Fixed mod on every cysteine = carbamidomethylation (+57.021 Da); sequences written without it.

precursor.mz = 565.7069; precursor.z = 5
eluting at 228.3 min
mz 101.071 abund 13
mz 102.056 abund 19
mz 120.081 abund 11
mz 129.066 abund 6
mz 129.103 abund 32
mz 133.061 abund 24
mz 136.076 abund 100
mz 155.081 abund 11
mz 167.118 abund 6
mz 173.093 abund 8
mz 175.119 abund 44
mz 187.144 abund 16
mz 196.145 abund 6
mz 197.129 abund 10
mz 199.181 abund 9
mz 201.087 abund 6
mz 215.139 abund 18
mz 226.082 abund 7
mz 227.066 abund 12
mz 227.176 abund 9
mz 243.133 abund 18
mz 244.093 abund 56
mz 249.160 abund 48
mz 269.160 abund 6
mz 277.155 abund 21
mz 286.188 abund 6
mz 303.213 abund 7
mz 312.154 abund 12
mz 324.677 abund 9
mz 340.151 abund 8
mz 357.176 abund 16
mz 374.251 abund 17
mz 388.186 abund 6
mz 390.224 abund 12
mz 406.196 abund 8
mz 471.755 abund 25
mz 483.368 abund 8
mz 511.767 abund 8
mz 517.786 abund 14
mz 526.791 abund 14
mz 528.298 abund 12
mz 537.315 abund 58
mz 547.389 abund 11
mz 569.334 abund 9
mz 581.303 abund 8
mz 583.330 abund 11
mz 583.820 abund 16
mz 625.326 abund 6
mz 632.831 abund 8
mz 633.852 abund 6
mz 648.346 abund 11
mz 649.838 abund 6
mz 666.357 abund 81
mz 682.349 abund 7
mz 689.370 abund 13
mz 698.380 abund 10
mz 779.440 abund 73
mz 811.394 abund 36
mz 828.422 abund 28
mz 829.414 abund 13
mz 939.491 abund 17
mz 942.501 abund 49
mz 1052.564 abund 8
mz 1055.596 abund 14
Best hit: EALERTEKLLETIDQLYLEYAKR
P(correct): 0.99
Modifications: none
Molecular formula: C126H206N32O41
Monoisotopic mass: 2823.5018 Da
Intensity explained: 79%
From protein: Alpha-actinin-1 (ACTN1, P12814)
Explained peaks:
101.071,Q immonium
102.056,a1
136.076,Y immonium
173.093,a2
175.119,y1
187.144,internal TI-CO
197.129,internal TI-H2O
199.181,internal LL-CO
201.087,b2
215.139,internal TI
227.176,internal LL
243.133,internal LE
244.093,internal DQ
249.160,internal LY-CO
269.160,y4^2
277.155,internal LY
286.188,y2-NH3
303.213,y2
324.677,y5-H2O^2
357.176,internal IDQ
374.251,y3
390.224,y6^2
406.196,b7-H2O^2
471.755,y7^2
526.791,b9-H2O^2
528.298,y8^2
537.315,y4
581.303,b5-H2O
583.330,b10-H2O^2
583.820,b10-NH3^2
648.346,y5-H2O
649.838,y10^2
666.357,y5
682.349,b6-H2O
698.380,b12-H2O^2
779.440,y6
811.394,b7-H2O
829.414,b7
939.491,b8-H2O
942.501,y7
1052.564,b9-H2O
1055.596,y8

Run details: Organism of origin: Homo sapiens. Recorded for this sample: material: peripheral blood mononuclear cells; treatment: inflammatory stimulation; extract: cytoplasmic protein fraction; method: Q Exactive, shotgun LC-MS/MS. The protease used was trypsin. MS/MS fragmentation: HCD.